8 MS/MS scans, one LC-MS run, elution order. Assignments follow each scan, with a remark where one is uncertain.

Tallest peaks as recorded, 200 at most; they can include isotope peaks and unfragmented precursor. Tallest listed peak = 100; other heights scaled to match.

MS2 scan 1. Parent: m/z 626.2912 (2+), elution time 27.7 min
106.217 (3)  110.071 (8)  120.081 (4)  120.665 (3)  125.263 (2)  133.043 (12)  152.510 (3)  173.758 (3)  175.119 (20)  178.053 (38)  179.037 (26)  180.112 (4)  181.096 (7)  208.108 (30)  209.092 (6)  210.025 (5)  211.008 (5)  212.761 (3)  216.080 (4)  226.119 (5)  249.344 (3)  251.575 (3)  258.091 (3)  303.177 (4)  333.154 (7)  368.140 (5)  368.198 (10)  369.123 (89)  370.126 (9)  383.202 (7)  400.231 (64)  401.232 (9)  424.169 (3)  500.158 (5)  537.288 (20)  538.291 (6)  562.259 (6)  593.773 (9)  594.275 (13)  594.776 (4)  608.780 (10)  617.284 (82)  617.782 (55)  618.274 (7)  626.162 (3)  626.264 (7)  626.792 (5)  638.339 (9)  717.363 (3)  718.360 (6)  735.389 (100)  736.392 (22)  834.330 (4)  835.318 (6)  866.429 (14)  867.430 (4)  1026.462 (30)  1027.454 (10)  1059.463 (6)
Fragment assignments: 110.071 -> imm(H); 133.043 -> imm(C(cam)); 175.119 -> y1; 208.108 -> b2-18; 209.092 -> b2-17; 226.119 -> b2; 258.091 -> internal-PC[Carbamidomethyl]; 303.177 -> y2; 368.140 -> b3-18; 368.198 -> y6(2+); 369.123 -> b3-17; 370.126 -> b3-17 iso1; 383.202 -> y3-17; 400.231 -> y3; 401.232 -> y3 iso1; 500.158 -> b4-17; 537.288 -> y4; 538.291 -> y4 iso1; 562.259 -> y9(2+); 617.284 -> prec-18(2+); 617.782 -> prec-18(2+) iso1; 638.339 -> y5; 718.360 -> y6-17; 735.389 -> y6; 736.392 -> y6 iso1; 834.330 -> b7-18; 835.318 -> b7-17; 866.429 -> y7; 867.430 -> y7 iso1; 1026.462 -> y8
Sequence: QPC[Carbamidomethyl]MPTHPQR
Confidence: secure
Modified residues: carbamidomethylation on C3
Calculated mass: 1250.5648 Da
Share of listed intensity explained: 76%
Residues whose order the peaks leave open: none

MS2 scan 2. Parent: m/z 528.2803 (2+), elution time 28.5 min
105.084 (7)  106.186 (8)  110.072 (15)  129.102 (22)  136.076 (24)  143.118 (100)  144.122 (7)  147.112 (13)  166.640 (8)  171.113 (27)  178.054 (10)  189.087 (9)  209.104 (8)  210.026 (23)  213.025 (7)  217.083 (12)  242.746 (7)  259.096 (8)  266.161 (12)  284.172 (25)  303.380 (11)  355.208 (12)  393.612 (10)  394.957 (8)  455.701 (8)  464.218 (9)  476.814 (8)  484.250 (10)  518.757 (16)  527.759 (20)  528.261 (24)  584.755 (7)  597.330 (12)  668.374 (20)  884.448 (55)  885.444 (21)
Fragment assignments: 110.072 -> imm(H); 129.102 -> y1-18; 143.118 -> a2; 144.122 -> a2 iso1; 147.112 -> y1; 171.113 -> b2; 189.087 -> internal-SE-28; 209.104 -> internal-AH; 217.083 -> internal-SE; 266.161 -> y2-18; 284.172 -> y2; 355.208 -> y3; 484.250 -> y4; 597.330 -> y5; 668.374 -> y6; 884.448 -> y8; 885.444 -> y8 iso1
Sequence: AVSEALEAHK as its M+1 isotope
Confidence: secure
Modified residues: none
Calculated mass: 1053.5455 Da
Share of listed intensity explained: 63%
Residues whose order the peaks leave open: A1-V2, S3-E4

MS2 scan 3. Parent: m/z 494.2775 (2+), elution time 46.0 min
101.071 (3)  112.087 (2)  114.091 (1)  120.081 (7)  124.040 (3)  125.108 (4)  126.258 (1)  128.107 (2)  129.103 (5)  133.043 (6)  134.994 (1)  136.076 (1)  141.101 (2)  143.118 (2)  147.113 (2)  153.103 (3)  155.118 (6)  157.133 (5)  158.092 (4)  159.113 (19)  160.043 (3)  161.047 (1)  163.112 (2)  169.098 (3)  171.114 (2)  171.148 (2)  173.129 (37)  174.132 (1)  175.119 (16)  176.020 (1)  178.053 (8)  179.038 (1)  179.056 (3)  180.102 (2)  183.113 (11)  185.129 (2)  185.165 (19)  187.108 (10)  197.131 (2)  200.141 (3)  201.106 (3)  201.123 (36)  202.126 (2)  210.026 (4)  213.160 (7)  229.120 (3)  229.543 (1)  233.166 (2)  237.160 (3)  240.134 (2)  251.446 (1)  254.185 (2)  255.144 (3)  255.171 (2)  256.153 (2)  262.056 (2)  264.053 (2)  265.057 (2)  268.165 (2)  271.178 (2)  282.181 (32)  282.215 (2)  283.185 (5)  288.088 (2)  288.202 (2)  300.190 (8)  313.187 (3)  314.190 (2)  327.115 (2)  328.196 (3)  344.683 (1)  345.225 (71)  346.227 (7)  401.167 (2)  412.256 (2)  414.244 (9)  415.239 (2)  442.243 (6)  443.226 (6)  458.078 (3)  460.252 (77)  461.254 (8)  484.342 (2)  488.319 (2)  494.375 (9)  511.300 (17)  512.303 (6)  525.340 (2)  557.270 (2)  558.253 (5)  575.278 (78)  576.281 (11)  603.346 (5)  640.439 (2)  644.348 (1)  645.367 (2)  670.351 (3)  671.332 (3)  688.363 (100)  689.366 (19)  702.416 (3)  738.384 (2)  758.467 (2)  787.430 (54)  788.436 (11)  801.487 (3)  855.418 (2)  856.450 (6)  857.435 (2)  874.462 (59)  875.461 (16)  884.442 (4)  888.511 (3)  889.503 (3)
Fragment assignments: 112.087 -> imm(R-17); 143.118 -> internal-GI-28; 158.092 -> y1-17; 159.113 -> internal-SV-28; 169.098 -> internal-SV-18; 171.114 -> internal-GI; 173.129 -> a2; 174.132 -> a2 iso1; 175.119 -> y1; 183.113 -> b2-18; 185.165 -> internal-VL-28; 187.108 -> internal-SV; 201.123 -> b2; 202.126 -> b2 iso1; 213.160 -> internal-VL; 229.120 -> internal-LD; 271.178 -> y2-17; 282.181 -> b3-18; 283.185 -> b3-18 iso1; 288.202 -> y2; 300.190 -> b3; 328.196 -> y3-17; 344.683 -> y6(2+); 345.225 -> y3; 346.227 -> y3 iso1; 401.167 -> internal-LDN[Deamidated]G; 442.243 -> y4-18; 443.226 -> y4-17; 460.252 -> y4; 461.254 -> y4 iso1; 557.270 -> y5-18; 558.253 -> y5-17; 575.278 -> y5; 576.281 -> y5 iso1; 670.351 -> y6-18; 671.332 -> y6-17; 688.363 -> y6; 689.366 -> y6 iso1; 787.430 -> y7; 788.436 -> y7 iso1; 856.450 -> y8-18; 857.435 -> y8-17; 874.462 -> y8; 875.461 -> y8 iso1
Sequence: LSVLDN[Deamidated]GIR
Confidence: secure
Modified residues: deamidation on N6
Calculated mass: 986.5397 Da
Share of listed intensity explained: 79%
Residues whose order the peaks leave open: none

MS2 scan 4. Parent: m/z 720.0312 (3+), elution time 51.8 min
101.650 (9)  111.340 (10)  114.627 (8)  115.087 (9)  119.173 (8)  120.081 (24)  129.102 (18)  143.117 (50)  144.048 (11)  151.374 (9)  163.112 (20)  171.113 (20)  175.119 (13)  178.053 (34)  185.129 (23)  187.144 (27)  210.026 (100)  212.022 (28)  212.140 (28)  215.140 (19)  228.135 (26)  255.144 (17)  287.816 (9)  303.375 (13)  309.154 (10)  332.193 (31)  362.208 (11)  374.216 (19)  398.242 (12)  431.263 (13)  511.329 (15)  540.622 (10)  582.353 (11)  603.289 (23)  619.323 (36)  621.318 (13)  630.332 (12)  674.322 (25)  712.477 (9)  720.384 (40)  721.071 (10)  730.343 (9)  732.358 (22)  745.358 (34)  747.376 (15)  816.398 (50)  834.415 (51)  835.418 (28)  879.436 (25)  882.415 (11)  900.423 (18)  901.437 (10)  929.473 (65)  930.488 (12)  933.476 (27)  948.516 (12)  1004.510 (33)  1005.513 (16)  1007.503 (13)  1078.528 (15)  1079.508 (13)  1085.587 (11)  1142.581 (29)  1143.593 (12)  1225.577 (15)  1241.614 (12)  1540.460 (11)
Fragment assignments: 129.102 -> y1-18; 143.117 -> a2; 171.113 -> b2; 228.135 -> b3; 332.193 -> y3; 431.263 -> y4; 619.323 -> y6; 730.343 -> y7-17; 747.376 -> y7; 816.398 -> y8-18; 834.415 -> y8; 835.418 -> y8 iso1; 882.415 -> b9-18; 900.423 -> b9; 933.476 -> y9; 1004.510 -> y10; 1005.513 -> y10 iso1
Sequence: GLGLDDSLEPRAVSQGMVGQK as its M+1 isotope
Confidence: probable
Modified residues: none
Calculated mass: 2156.0896 Da
Share of listed intensity explained: 32%
Residues whose order the peaks leave open: G1-L2, L4-E9, P10-R11, G16-M17, G19-K21

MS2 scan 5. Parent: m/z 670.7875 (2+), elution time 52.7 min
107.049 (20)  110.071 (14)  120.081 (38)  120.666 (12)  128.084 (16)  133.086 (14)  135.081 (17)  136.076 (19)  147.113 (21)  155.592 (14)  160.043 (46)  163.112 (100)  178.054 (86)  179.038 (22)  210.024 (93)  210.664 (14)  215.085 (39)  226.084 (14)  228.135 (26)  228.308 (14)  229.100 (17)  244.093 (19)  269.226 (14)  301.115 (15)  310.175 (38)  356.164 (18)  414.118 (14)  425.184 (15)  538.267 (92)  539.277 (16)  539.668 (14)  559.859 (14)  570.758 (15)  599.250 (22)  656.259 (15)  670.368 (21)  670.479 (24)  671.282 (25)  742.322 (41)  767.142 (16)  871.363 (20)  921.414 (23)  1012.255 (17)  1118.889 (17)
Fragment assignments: 136.076 -> imm(Y); 147.113 -> y1; 215.085 -> a2; 301.115 -> internal-NEG; 310.175 -> y2; 356.164 -> b3; 538.267 -> y4; 599.250 -> b5; 656.259 -> b6; 742.322 -> y6; 871.363 -> y7; 921.414 -> y8-64
Sequence: C[Pyro-carbamidomethyl]VLNEGM[Oxidation]PMYK
Confidence: favoured

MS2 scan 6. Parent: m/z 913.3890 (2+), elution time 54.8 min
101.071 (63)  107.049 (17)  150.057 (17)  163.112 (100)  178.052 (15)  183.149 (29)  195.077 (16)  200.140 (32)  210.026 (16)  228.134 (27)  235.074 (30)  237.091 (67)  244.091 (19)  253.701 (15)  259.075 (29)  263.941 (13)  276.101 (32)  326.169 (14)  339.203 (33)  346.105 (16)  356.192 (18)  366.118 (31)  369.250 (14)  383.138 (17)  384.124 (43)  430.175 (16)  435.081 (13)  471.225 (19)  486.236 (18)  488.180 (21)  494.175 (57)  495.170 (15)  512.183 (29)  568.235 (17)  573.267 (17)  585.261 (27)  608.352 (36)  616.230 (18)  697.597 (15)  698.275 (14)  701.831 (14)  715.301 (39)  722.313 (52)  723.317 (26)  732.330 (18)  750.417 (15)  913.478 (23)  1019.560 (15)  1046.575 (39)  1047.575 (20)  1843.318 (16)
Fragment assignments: 101.071 -> imm(Q); 150.057 -> y1; 200.140 -> a2; 228.134 -> b2; 237.091 -> y2; 326.169 -> internal-DPI; 339.203 -> internal-PIQ; 356.192 -> b3; 366.118 -> y3-18; 384.124 -> y3; 471.225 -> b4; 486.236 -> internal-PIQM[Oxidation]; 494.175 -> y4-18; 512.183 -> y4; 568.235 -> b5-17; 573.267 -> internal-PIQM[Oxidation]S; 585.261 -> b5; 715.301 -> b6-17; 722.313 -> y6; 723.317 -> y6 iso1; 732.330 -> b6
Sequence: NLQDNFQEDPIQM[Oxidation]SM
Confidence: secure
Modified residues: oxidation on M13
Calculated mass: 1824.7659 Da
Share of listed intensity explained: 50%
Residues whose order the peaks leave open: N1-L2, Q7-D9, P10-I11

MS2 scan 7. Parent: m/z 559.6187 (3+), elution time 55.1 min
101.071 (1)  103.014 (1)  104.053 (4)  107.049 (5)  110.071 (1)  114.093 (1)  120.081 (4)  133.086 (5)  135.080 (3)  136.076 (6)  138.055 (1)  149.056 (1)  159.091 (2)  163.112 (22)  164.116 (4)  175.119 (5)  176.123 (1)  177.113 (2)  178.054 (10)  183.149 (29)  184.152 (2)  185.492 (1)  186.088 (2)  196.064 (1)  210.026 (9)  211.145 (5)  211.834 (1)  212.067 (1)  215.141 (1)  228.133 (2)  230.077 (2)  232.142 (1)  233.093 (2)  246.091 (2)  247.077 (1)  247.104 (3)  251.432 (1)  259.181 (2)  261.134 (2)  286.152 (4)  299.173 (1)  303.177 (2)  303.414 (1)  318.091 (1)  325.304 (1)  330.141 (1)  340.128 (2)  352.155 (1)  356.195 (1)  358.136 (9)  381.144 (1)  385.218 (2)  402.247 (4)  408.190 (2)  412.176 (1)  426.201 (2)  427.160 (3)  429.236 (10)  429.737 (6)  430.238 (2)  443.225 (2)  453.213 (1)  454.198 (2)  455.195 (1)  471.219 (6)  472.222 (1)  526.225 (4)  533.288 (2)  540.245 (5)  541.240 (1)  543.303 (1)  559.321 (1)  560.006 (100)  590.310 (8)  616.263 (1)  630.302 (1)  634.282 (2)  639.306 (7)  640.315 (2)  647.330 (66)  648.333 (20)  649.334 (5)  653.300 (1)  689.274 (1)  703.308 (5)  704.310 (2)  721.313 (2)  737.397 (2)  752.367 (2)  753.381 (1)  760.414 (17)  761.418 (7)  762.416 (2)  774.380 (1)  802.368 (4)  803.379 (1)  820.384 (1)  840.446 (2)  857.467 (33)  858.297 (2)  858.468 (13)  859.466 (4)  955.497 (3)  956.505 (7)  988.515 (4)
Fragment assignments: 101.071 -> imm(Q); 104.053 -> imm(M); 136.076 -> imm(Y); 175.119 -> y1; 176.123 -> y1 iso1; 183.149 -> internal-PI-28; 184.152 -> internal-PI-28 iso1; 186.088 -> internal-GQ; 211.145 -> internal-PI; 212.067 -> b3-18; 228.133 -> internal-VQ; 230.077 -> b3; 246.091 -> internal-GGM; 286.152 -> y2-17; 299.173 -> internal-GQI; 303.177 -> y2; 330.141 -> a4; 340.128 -> b4-18; 356.195 -> internal-GGQI; 358.136 -> b4; 385.218 -> y3-17; 402.247 -> y3; 429.236 -> y8(2+); 429.737 -> y8(2+) iso1; 430.238 -> y8(2+) iso2; 443.225 -> a5; 453.213 -> b5-18; 454.198 -> b5-17; 471.219 -> b5; 472.222 -> b5 iso1; 533.288 -> y4; 590.310 -> y5; 630.302 -> y6-17; 634.282 -> b6; 647.330 -> y6; 648.333 -> y6 iso1; 649.334 -> y6 iso2; 703.308 -> b7-18; 704.310 -> b7-18 iso1; 721.313 -> b7; 760.414 -> y7; 761.418 -> y7 iso1; 762.416 -> y7 iso2; 802.368 -> b8-18; 803.379 -> b8-18 iso1; 820.384 -> b8; 840.446 -> y8-17; 857.467 -> y8; 858.468 -> y8 iso1; 859.466 -> y8 iso2
Sequence: N[Deamidated]GGQIYSVPIGGMVQR
Confidence: secure
Modified residues: deamidation on N1
Calculated mass: 1675.8352 Da
Share of listed intensity explained: 56%
Residues whose order the peaks leave open: N1-G3

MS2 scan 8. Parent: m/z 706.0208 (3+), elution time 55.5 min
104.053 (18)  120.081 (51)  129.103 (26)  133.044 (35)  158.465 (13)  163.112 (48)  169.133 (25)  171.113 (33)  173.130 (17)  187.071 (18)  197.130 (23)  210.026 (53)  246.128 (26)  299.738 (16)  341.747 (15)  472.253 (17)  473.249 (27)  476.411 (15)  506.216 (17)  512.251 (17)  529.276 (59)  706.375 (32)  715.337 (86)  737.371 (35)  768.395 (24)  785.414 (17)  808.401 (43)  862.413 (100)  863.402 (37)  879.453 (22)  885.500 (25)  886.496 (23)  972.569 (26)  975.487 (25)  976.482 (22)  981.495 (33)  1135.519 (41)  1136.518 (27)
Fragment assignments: 120.081 -> imm(F); 133.044 -> imm(C(cam)); 169.133 -> internal-PV-28; 171.113 -> internal-LG; 173.130 -> a2; 187.071 -> internal-GE; 197.130 -> internal-PV; 472.253 -> y4; 512.251 -> y5-17; 529.276 -> y5; 715.337 -> y7; 768.395 -> b7-17; 785.414 -> b7; 862.413 -> y8; 975.487 -> y9; 976.482 -> y9 iso1; 1135.519 -> y10; 1136.518 -> y10 iso1
Sequence: SLRQ[Deamidated]LGEPVC[Carbamidomethyl]LFGEGPAER
Confidence: probable
Modified residues: deamidation on Q4 and carbamidomethylation on C10
Calculated mass: 2115.0419 Da
Share of listed intensity explained: 54%
Residues whose order the peaks leave open: S1-E7, P8-V9, G13-E14, P16-R19

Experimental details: Proteolysis was carried out with trypsin. Fragmentation: HCD; instrument: Q Exactive.